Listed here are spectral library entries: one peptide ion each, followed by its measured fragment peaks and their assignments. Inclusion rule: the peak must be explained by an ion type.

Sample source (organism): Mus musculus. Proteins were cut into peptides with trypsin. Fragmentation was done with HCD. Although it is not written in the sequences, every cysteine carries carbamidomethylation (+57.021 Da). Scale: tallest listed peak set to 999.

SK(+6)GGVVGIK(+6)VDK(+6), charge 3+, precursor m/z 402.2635
135.122 999 y1-H2O
136.106 78 y1-NH3
153.133 84 y1
204.145 29 b2-H2O
205.128 22 b2-NH3
214.119 174 internal-GGV
222.154 56 b2
242.662 17 y4-NH3 2+
268.160 63 y2
305.227 18 internal-GIK(+6)
313.187 17 internal-GGVV
336.227 30 y6 2+
348.233 15 internal-K(+6)GGV
349.218 28 y3-H2O
367.228 85 y3
373.253 29 y11 3+
385.762 102 y7 2+
404.296 65 internal-VGIK(+6)
407.270 25 a5
435.266 67 b5
435.297 17 y8 2+
463.808 23 y9 2+
483.333 25 y4-H2O
492.319 96 y10 2+
501.343 84 y4
591.356 17 b7
614.428 29 y5
671.449 249 y6
770.517 125 y7
Estimated probability: 0.99

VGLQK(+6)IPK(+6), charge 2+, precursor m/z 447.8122
101.071 116 Q immonium
129.102 121 a2
135.122 352 y1-H2O
136.106 91 y1-NH3
143.118 222 internal-GL-CO
153.133 267 y1
157.097 201 b2
171.113 115 internal-GL
232.175 272 y2-H2O
242.150 120 internal-LQ
250.185 999 y2
263.181 138 internal-QK(+6)
270.181 90 b3
299.171 189 internal-GLQ
304.710 50 y5-NH3 2+
313.225 49 y5 2+
363.270 119 y3
369.767 145 y6 2+
376.264 293 internal-LQK(+6)
389.764 31 y7-NH3 2+
398.240 95 b4
398.277 536 y7 2+
433.286 120 internal-GLQK(+6)
489.349 115 internal-LQK(+6)I
497.384 135 y4
532.353 58 b5
608.416 82 y5-NH3
617.443 25 a6
625.443 262 y5
627.427 127 b6-H2O
628.420 33 b6-H2O 13C
645.438 245 b6
738.527 87 y6
795.548 338 y7
Estimated probability: 0.99

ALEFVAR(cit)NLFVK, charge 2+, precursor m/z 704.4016
120.081 359 F immonium
129.102 115 y1-H2O
130.086 120 y1-NH3
147.113 267 y1
157.133 999 a2
185.128 859 b2
215.139 89 internal-LE-CO
219.149 192 internal-FV-CO
243.134 313 internal-LE
246.181 157 y2
247.144 106 internal-FV
249.123 157 internal-EF-CO
277.118 175 internal-EF
314.171 448 b3
375.202 99 internal-NLF
393.249 175 y3
433.244 71 a4
461.238 146 b4
506.334 64 y4
620.376 290 y5
831.472 191 y7-NH3
848.498 265 y7
930.541 94 y8-NH3
947.566 143 y8
1077.609 74 y9-NH3
1094.638 82 y9
Estimated probability: 0.90

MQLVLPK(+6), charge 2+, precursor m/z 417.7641
101.071 31 Q immonium
104.053 660 M immonium
135.122 193 y1-H2O
136.106 56 y1-NH3
153.133 149 y1
185.164 37 internal-LV-CO
213.160 105 internal-LV
232.175 153 y2-H2O
242.150 49 internal-QL
243.079 112 b2-NH3
250.185 999 y2
260.106 256 b2
341.218 110 internal-QLV
363.269 192 y3
373.190 95 b3
454.302 31 internal-QLVL
462.336 55 y4
472.257 15 b4
575.422 231 y5
686.453 138 y6-NH3
703.479 104 y6
Estimated probability: 0.99

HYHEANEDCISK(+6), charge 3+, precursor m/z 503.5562
102.055 587 E immonium
110.072 576 H immonium
133.043 221 C(cam) immonium
135.123 397 y1-H2O
136.106 197 y1-NH3
153.133 311 y1
219.598 240 b3 2+
222.155 99 y2-H2O
240.165 527 y2
244.093 99 internal-NE
267.109 37 internal-HE
273.134 104 a2
276.065 81 internal-DC
284.119 892 b4 2+
301.130 387 b2
319.638 447 b5 2+
353.249 112 y3
376.659 327 b6 2+
377.155 114 b6 2+ 13C
387.096 100 internal-EDC-H2O
405.109 74 internal-EDC
420.178 999 b3-H2O
432.667 40 b7-NH3 2+
438.189 378 b3
441.181 121 b7 2+
489.688 46 b8-H2O 2+
490.183 120 b8-NH3 2+
497.882 211 precursor-NH3 3+
498.694 170 b8 2+
513.279 207 y4
567.231 133 b4
578.710 94 b9 2+
628.307 316 y5
638.267 154 b5
739.344 81 y6-H2O
752.310 47 b6
757.350 206 y6
854.363 48 y7-NH3
871.391 273 y7
942.429 103 y8
996.381 49 b8
Estimated probability: 0.99